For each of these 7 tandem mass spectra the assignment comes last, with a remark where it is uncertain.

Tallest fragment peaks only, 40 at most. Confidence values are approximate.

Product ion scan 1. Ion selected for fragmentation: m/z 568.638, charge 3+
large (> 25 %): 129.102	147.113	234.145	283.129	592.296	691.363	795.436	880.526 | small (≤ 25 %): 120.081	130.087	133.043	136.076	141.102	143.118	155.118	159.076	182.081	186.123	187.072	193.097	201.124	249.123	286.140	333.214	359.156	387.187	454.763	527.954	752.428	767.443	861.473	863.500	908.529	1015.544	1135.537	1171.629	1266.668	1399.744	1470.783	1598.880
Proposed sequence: [+57.0215]-KADIGVAMGIVGSDVSK (confidence 30%); else KADIGVAM[+57.0215]GIVGSDVSK (confidence 5%); else none of these (confidence 65%)
Positional isomers that this scan does not fully resolve.
Precursor neutral mass: 1702.892 Da
Fragment assignments (best match): b2-H2O 2+ = 120.081, y1-H2O = 129.102, y1-NH3 = 130.087, y1 = 147.113, b1 = 186.123, y2 = 234.145, internal DIG = 286.140, y3 = 333.214, internal VGSD = 359.156, y6 = 592.296, y7 = 691.363, y9 = 861.473

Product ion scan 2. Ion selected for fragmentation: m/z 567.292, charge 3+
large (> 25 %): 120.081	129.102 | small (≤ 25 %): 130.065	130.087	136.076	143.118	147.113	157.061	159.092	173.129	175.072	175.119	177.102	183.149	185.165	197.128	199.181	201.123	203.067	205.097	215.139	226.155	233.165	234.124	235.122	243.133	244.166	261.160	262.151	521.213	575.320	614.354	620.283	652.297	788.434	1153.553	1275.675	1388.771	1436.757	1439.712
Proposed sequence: FLWN[+0.9840]NHVVNPSFPK (confidence 40%); else FLWNN[+0.9840]HVVNPSFPK (confidence 40%); else none of these (confidence 20%)
Positional isomers that this scan does not fully resolve.
Precursor neutral mass: 1698.854 Da
Fragment assignments (best match): Imm-F = 120.081, y1-H2O = 129.102, y1-NH3 = 130.087, y1 = 147.113, Imm-W = 159.092, y2-H2O = 226.155, a2 = 233.165, y2 = 244.166, b2 = 261.160, y5 = 575.320, y7 = 788.434, y12 = 1439.712

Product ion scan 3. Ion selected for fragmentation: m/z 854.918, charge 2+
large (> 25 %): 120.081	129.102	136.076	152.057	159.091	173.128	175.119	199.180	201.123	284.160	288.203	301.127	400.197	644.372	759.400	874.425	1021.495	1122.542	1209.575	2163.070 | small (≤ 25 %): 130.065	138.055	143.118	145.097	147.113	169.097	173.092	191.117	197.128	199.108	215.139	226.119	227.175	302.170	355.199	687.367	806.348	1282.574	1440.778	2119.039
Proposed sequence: LLEASEFLAEDSQEK (confidence 60%); else none of these (confidence 40%)
Precursor neutral mass: 1707.821 Da
Fragment assignments: Imm-F = 120.081, y1-H2O = 129.102, y1 = 147.113, a2 = 199.180, b2 = 227.175, y7 = 806.348, y11 = 1282.574

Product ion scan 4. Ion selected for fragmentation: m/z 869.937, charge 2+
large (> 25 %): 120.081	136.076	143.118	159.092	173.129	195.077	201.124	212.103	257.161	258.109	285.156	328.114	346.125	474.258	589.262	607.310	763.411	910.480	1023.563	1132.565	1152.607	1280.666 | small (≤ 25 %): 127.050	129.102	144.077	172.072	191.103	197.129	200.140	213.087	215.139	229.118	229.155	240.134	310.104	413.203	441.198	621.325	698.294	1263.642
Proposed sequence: ETDLQELFRPFGSIS (confidence 99%)
Molecular formula: C78H119N19O26; Theoretical neutral mass: 1737.8574 Da; Bonds covered: 7 of 14; Precursor neutral mass: 1737.859 Da; Residues whose order the peaks leave open: E1-D3, P10-S15
Fragment assignments: Imm-F = 120.081, y2-H2O = 201.124, b2-H2O = 213.087, internal DL = 229.118, internal QE = 258.109, b3-H2O = 328.114, b3 = 346.125, b4-H2O = 441.198, y6 = 607.310, b6-H2O = 698.294, y7 = 763.411, y8 = 910.480, y9 = 1023.563, b9 = 1132.565, y10 = 1152.607, y11-NH3 = 1263.642, y11 = 1280.666

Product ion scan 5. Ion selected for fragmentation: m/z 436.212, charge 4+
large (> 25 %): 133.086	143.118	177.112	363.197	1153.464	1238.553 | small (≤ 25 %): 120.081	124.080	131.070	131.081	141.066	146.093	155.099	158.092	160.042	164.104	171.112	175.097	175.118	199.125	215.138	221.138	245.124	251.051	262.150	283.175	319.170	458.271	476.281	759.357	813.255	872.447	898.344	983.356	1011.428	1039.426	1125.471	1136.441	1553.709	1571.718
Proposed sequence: GLGTDEDSILNLLTSR + a calcium ion in place of two protons (+37.947 Da) (site open) (confidence 90%)
Precursor neutral mass: 1740.819 Da
Fragment assignments: a2 = 143.118, y1-NH3 = 158.092, b2 = 171.112, y1 = 175.118, internal LT = 215.138, y2-NH3 = 245.124, y2 = 262.150, y3 = 363.197, y4-H2O = 458.271, y4 = 476.281, b8 = 813.255, a10 = 1011.428, b10 = 1039.426, a11 = 1125.471, b11-NH3 = 1136.441, b11 = 1153.464, y14-H2O = 1553.709, y14 = 1571.718

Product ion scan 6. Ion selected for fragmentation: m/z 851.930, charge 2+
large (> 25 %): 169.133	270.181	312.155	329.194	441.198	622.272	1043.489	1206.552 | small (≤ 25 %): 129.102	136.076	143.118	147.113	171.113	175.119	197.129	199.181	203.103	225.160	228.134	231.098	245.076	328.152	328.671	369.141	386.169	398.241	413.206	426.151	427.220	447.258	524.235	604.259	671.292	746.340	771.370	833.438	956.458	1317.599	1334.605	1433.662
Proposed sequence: VAVVQYSGQGQQQ[+0.9840]PGR (confidence 35%); else VAVVQYSGQGQ[+0.9840]QQPGR (confidence 30%); else VAVVQYSGQGQQ[+0.9840]QPGR (confidence 30%)
Positional isomers that this scan does not fully resolve.
Precursor neutral mass: 1701.845 Da
Fragment assignments (best match): Imm-Y = 136.076, a2 = 143.118, b2 = 171.113, y1 = 175.119, b3 = 270.181, y3 = 329.194, internal QQQ[+0.9840] = 386.169, internal AVVQ = 398.241, y7 = 771.370, y9 = 956.458, y10 = 1043.489, y11 = 1206.552, y12 = 1334.605

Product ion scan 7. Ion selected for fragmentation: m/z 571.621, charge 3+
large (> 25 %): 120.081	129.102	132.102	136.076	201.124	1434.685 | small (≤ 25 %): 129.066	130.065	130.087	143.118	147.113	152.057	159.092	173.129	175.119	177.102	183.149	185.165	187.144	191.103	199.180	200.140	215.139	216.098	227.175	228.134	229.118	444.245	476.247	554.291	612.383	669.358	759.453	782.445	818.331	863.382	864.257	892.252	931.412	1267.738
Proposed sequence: AGSLKDPLLDDHGDFI (confidence 90%)
Molecular formula: C76H117N19O26; Theoretical neutral mass: 1711.8417 Da; Bonds covered: 7 of 15; Precursor neutral mass: 1711.841 Da; Residues whose order the peaks leave open: A1-G2, L4-P7, D10-D14
Fragment assignments: Imm-F = 120.081, b2 = 129.066, y1 = 132.102, b3 = 216.098, internal SLKD = 444.245, b6-H2O = 554.291, b7 = 669.358, b8 = 782.445, y7 = 818.331, y8 = 931.412, b14 = 1434.685

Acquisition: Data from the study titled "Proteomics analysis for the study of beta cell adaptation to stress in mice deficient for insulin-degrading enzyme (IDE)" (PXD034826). In terms of species, the sample is from Mus musculus. The study asks how deficiency of insulin-degrading enzyme (IDE) affects protein homeostasis and the unfolded protein response in pancreatic beta cells. Islets from three IDE knockout and three wild-type non-obese diabetic (NOD) mice were compared by label-free proteomics, each sample injected three times. Islets (~100 per mouse) lysed in RIPA, ethanol-precipitated, reduced/alkylated (TCEP/CAA), trypsin digested; nanoLC on 50 cm C18 column, 180 min gradient, Q Exactive Plus, top-10 data-dependent HCD, triplicate injections. The sample was digested using trypsin. Multiply charged fragments may be listed at their singly charged m/z, since the data were charge-deconvoluted.